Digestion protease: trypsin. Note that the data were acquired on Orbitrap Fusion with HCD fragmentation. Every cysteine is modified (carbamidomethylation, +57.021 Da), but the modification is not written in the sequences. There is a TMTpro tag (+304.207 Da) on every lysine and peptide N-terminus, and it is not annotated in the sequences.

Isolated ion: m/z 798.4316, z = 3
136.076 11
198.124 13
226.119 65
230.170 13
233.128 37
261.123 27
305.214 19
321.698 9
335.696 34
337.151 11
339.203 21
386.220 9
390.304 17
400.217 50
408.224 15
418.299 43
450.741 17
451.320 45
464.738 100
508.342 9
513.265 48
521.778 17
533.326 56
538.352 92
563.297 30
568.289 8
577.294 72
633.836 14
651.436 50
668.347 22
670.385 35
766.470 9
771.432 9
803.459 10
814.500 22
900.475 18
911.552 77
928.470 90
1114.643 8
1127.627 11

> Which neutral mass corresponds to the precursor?
Subtract 1.00728 from the m/z and multiply the result by 3: 2392.273 Da.

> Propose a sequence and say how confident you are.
{"LDHEEPQLSEPYLSK": "99%"}

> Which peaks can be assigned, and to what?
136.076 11 imm Y
198.124 13 PQ-CO internal
226.119 65 PQ internal
230.170 13 unknown
233.128 37 PY-CO internal
261.123 27 PY internal
305.214 19 intact tag
321.698 9 unknown
335.696 34 b3++
337.151 11 unknown
339.203 21 PQL internal
386.220 9 unknown
390.304 17 a1
400.217 50 b4++
408.224 15 unknown
418.299 43 b1
450.741 17 unknown
451.320 45 y1
464.738 100 b5++
508.342 9 unknown
513.265 48 b6++
521.778 17 unknown
533.326 56 b2
538.352 92 y2
563.297 30 unknown
568.289 8 b7-H2O++
577.294 72 b7++
633.836 14 b8++
651.436 50 y3
668.347 22 b9-H2O++
670.385 35 b3
766.470 9 unknown
771.432 9 unknown
803.459 10 unknown
814.500 22 y4
900.475 18 a5
911.552 77 y5
928.470 90 b5
1114.643 8 unknown
1127.627 11 y7